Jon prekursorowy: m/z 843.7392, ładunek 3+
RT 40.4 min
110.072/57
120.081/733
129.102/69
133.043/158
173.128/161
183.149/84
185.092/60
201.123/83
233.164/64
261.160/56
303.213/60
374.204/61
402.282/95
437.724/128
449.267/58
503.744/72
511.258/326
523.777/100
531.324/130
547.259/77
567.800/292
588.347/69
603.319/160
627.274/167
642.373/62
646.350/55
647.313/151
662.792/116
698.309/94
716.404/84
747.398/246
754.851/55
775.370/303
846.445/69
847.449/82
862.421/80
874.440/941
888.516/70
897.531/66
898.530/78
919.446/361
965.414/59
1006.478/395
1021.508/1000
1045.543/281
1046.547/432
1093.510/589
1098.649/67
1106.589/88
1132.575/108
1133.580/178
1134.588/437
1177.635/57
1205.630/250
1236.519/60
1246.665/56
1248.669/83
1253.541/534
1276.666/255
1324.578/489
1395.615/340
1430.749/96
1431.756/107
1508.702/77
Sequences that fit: {"VRFEDGAVFLAAC(+57.02)SSGDTDEVRK": "firm, 99%"}
Modifications: carbamidomethylation on C13
Formula: C107H169N31O38S
Theoretical neutral mass: 2528.1966 Da
Intensity explained: 79%
Protein's organism: Homo sapiens
Order not shown by the fragments: V1-D5, G6-A7, R22-K23
Ions assigned:
110.072/57 (n/a)
120.081/733 (b2-NH3(2+))
129.102/69 (y1-H2O)
133.043/158 (immonium C(cam))
173.128/161 (n/a)
183.149/84 (n/a)
185.092/60 (n/a)
201.123/83 (n/a)
233.164/64 (int FL-CO)
261.160/56 (int FL)
303.213/60 (y2)
374.204/61 (y6(2+))
402.282/95 (y3)
437.724/128 (b8(2+))
449.267/58 (n/a)
503.744/72 (y9(2+))
511.258/326 (b9(2+))
523.777/100 (n/a)
531.324/130 (y4)
547.259/77 (y10(2+))
567.800/292 (b10(2+))
588.347/69 (n/a)
603.319/160 (b11(2+))
627.274/167 (y11(2+))
642.373/62 (n/a)
646.350/55 (y5)
647.313/151 (b5)
662.792/116 (y12(2+))
698.309/94 (y13(2+))
716.404/84 (n/a)
747.398/246 (y6)
754.851/55 (y14(2+))
775.370/303 (b7)
846.445/69 (a8)
847.449/82 (n/a)
862.421/80 (y7)
874.440/941 (b8)
888.516/70 (n/a)
897.531/66 (n/a)
898.530/78 (n/a)
919.446/361 (y8)
965.414/59 (n/a)
1006.478/395 (y9)
1021.508/1000 (b9)
1045.543/281 (n/a)
1046.547/432 (n/a)
1093.510/589 (y10)
1098.649/67 (n/a)
1106.589/88 (n/a)
1132.575/108 (n/a)
1133.580/178 (n/a)
1134.588/437 (b10)
1177.635/57 (a11)
1205.630/250 (b11)
1236.519/60 (y11-NH3)
1246.665/56 (n/a)
1248.669/83 (a12)
1253.541/534 (y11)
1276.666/255 (b12)
1324.578/489 (y12)
1395.615/340 (y13)
1430.749/96 (n/a)
1431.756/107 (n/a)
1508.702/77 (y14)

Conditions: Organism: Homo sapiens. Sample conditions: material: right atrium biopsy; clinical group: mitral valve regurgitation; fraction: 6. Peptides were generated by digestion with trypsin. The peptide ions were fragmented by HCD; the mass spectrometer was Q Exactive.